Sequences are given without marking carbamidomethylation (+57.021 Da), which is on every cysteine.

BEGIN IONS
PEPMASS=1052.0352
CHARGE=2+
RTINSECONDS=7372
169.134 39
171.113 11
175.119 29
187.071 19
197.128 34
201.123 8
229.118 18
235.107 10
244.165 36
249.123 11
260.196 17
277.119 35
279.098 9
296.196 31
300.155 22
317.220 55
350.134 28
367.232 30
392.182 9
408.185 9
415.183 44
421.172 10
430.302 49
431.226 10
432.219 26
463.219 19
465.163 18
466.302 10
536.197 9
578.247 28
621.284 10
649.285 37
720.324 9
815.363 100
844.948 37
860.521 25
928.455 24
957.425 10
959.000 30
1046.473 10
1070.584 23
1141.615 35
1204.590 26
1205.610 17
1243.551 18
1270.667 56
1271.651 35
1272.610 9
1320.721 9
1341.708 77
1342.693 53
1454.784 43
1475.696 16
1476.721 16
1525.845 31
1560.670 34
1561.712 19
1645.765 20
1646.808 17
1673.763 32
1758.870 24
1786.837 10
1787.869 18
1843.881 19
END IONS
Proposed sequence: not identified
Precursor neutral mass: 2102.056 Da

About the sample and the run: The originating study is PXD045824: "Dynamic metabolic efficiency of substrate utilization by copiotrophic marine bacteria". The study covers Alteromonas macleodii and Ruegeria pomeroyi DSS-3. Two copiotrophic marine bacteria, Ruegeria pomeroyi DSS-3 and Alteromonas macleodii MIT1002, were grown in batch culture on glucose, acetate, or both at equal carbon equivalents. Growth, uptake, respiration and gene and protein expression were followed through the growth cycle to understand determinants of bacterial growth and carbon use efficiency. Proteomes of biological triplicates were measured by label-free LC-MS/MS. Sample conditions: strain: DSS-3; material: cells; medium: acetate. Protein digestion was performed with trypsin. Tandem mass spectra were obtained on Orbitrap Fusion.